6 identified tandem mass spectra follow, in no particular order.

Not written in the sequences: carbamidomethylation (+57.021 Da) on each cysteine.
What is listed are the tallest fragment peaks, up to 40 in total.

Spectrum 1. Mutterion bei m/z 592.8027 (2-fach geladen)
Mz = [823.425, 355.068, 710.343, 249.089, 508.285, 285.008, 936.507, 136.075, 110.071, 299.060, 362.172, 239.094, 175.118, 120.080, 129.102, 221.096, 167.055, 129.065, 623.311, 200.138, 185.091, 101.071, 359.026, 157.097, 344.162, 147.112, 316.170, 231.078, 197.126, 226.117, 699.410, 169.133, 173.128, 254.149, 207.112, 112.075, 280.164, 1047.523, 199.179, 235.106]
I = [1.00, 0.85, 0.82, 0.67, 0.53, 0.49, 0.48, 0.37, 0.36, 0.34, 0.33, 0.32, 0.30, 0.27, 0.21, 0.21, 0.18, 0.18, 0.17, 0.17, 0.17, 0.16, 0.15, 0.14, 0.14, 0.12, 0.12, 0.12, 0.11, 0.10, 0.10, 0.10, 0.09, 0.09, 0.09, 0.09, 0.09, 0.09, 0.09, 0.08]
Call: M(ox)TVTIYDVAR
Match probability: 90%
Calculated monoisotopic mass: 1183.5907 Da
Explained intensity: 24%
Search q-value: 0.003
Fragment assignments:
m/z 249.089: b2
m/z 936.507: y8
m/z 136.075: imm(Y)
m/z 175.118: y1
m/z 221.096: a2
m/z 623.311: y5
m/z 185.091: b2-CH4SO
m/z 231.078: b2-H2O

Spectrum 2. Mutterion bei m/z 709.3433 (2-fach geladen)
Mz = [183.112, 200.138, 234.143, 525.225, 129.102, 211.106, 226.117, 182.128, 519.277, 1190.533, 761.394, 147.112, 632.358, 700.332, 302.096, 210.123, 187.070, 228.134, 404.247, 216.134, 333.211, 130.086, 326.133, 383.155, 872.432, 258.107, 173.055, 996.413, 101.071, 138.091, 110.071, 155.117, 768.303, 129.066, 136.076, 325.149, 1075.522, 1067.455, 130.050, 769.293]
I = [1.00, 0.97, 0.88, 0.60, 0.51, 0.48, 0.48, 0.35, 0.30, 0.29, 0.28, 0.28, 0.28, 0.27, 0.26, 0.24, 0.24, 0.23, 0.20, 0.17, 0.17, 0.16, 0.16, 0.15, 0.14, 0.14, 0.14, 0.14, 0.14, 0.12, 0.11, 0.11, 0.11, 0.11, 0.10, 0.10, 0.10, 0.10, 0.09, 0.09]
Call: QVDGEQEIDAVSK
Match probability: 99%
Calculated monoisotopic mass: 1416.6733 Da
Explained intensity: 72%
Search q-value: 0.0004
Fragment assignments:
m/z 200.138: a2
m/z 234.143: y2
m/z 129.102: y1-H2O
m/z 211.106: b2-NH3
m/z 519.277: y5
m/z 1190.533: y11
m/z 761.394: y7
m/z 147.112: y1
m/z 632.358: y6
m/z 700.332: parent-H2O++
m/z 302.096: DGE internal
m/z 210.123: b2-H2O
m/z 187.070: GE internal
m/z 228.134: b2
m/z 404.247: y4
m/z 216.134: y2-H2O
m/z 333.211: y3
m/z 130.086: y1-NH3
m/z 326.133: b3-NH3
m/z 383.155: b4-NH3
m/z 872.432: y8-NH3
m/z 258.107: EQ internal
m/z 173.055: DG internal
m/z 996.413: b9-H2O
m/z 101.071: a1
m/z 768.303: b7-H2O
m/z 325.149: b3-H2O
m/z 1075.522: y10
m/z 1067.455: b10-H2O
m/z 769.293: b7-NH3

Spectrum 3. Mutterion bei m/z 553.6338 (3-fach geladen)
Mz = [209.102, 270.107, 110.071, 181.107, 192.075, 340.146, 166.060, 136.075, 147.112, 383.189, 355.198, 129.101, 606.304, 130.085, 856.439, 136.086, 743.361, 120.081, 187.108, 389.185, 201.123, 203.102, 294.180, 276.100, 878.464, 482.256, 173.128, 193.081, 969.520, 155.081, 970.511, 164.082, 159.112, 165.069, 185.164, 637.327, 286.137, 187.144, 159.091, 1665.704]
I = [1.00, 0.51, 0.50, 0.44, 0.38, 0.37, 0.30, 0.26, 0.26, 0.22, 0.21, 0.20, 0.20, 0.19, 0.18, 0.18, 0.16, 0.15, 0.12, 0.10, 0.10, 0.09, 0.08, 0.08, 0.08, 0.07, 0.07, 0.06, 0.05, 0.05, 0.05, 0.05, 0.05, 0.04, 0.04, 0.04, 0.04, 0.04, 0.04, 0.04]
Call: AHPGDIVLLHASDSVK
Match probability: 90%
Calculated monoisotopic mass: 1657.8788 Da
Explained intensity: 60%
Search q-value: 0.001
Fragment assignments:
m/z 209.102: b2
m/z 270.107: PGD internal
m/z 110.071: imm(H)
m/z 181.107: a2
m/z 147.112: y1
m/z 383.189: PGDI internal
m/z 129.101: y1-H2O
m/z 606.304: y6
m/z 130.085: y1-NH3
m/z 856.439: y8
m/z 743.361: y7
m/z 187.108: SV internal
m/z 482.256: PGDIV internal
m/z 969.520: y9
m/z 155.081: PG internal
m/z 159.112: SV-CO internal
m/z 286.137: GDI internal

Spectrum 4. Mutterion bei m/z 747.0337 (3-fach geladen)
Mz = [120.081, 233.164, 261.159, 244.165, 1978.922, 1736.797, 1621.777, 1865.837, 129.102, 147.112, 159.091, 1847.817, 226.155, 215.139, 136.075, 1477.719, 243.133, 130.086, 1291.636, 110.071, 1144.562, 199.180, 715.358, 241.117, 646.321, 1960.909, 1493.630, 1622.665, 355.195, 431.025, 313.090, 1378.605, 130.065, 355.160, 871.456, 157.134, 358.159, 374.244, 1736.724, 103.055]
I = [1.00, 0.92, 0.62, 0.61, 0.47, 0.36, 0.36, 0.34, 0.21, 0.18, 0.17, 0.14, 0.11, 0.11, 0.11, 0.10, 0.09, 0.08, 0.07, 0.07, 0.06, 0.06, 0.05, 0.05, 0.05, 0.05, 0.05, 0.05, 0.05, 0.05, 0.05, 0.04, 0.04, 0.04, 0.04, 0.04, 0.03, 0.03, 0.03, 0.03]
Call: FLLEDGSWFCLRPSGTEPK
Match probability: 99%
Calculated monoisotopic mass: 2238.0779 Da
Explained intensity: 90%
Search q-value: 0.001
Fragment assignments:
m/z 120.081: imm(F)
m/z 233.164: a2
m/z 261.159: b2
m/z 244.165: y2
m/z 1978.922: y17
m/z 1736.797: y15
m/z 1621.777: b13
m/z 1865.837: y16
m/z 129.102: y1-H2O
m/z 147.112: y1
m/z 159.091: imm(W)
m/z 1847.817: y16-H2O
m/z 226.155: y2-H2O
m/z 215.139: LE-CO internal
m/z 1477.719: y12
m/z 243.133: LE internal
m/z 130.086: y1-NH3
m/z 1291.636: y11
m/z 1144.562: y10
m/z 715.358: y7
m/z 646.321: y11++
m/z 1960.909: y17-H2O
m/z 355.195: y3-H2O
m/z 871.456: y8
m/z 358.159: LED internal
m/z 374.244: b3

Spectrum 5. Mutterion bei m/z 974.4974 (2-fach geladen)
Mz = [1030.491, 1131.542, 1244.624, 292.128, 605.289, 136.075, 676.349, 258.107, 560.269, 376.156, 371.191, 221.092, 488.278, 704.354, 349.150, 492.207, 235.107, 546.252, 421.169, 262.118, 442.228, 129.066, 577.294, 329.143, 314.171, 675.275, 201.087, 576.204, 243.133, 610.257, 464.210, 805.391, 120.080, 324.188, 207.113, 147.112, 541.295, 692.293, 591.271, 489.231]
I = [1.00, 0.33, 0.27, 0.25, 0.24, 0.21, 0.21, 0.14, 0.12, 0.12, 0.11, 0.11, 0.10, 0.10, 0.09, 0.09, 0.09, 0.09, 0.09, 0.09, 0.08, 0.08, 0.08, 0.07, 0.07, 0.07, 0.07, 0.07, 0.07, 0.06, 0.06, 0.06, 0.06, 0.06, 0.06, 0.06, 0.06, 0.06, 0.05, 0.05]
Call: AYGAELVLTPGAEGMNGAVK
Match probability: 99%
Calculated monoisotopic mass: 1946.9772 Da
Explained intensity: 77%
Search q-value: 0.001
Fragment assignments:
m/z 1030.491: y11
m/z 1131.542: y12
m/z 1244.624: y13
m/z 292.128: b3
m/z 605.289: b6
m/z 136.075: imm(Y)
m/z 676.349: y7
m/z 258.107: GAE internal
m/z 371.191: GAEL internal
m/z 221.092: YG internal
m/z 488.278: y5
m/z 704.354: b7
m/z 492.207: b5
m/z 235.107: b2
m/z 421.169: YGAE internal
m/z 129.066: GA internal
m/z 577.294: a6
m/z 314.171: AEL internal
m/z 201.087: AE internal
m/z 243.133: EL internal
m/z 464.210: a5
m/z 805.391: y8
m/z 207.113: a2
m/z 147.112: y1

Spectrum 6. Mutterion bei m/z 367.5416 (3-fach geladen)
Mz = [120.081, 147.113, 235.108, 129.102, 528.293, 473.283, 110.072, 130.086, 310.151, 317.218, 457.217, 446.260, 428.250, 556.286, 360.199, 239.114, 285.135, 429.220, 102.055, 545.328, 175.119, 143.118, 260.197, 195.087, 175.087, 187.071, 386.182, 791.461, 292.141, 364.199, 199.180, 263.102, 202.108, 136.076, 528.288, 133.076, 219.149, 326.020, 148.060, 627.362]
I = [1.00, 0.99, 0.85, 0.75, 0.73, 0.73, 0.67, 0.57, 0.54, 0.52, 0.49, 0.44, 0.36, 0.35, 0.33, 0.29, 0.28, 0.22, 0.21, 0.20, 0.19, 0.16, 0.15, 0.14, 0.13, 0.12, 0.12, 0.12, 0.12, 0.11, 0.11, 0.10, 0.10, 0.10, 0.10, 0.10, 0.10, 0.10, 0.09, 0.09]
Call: ATHFVVEGLK
Match probability: 99%
Calculated monoisotopic mass: 1099.6026 Da
Explained intensity: 70%
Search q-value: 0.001
Fragment assignments:
m/z 120.081: imm(F)
m/z 147.113: y1
m/z 129.102: y1-H2O
m/z 528.293: a5
m/z 110.072: imm(H)
m/z 130.086: y1-NH3
m/z 310.151: b3
m/z 317.218: y3
m/z 457.217: b4
m/z 446.260: y4
m/z 428.250: y4-H2O
m/z 556.286: b5
m/z 239.114: TH internal
m/z 285.135: HF internal
m/z 102.055: imm(E)
m/z 545.328: y5
m/z 260.197: y2
m/z 187.071: EG internal
m/z 386.182: THF internal
m/z 791.461: y7
m/z 292.141: b3-H2O

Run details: The protease used was trypsin. Instrument = Q Exactive. Charge deconvolution was applied to those fragments whose charge was readable.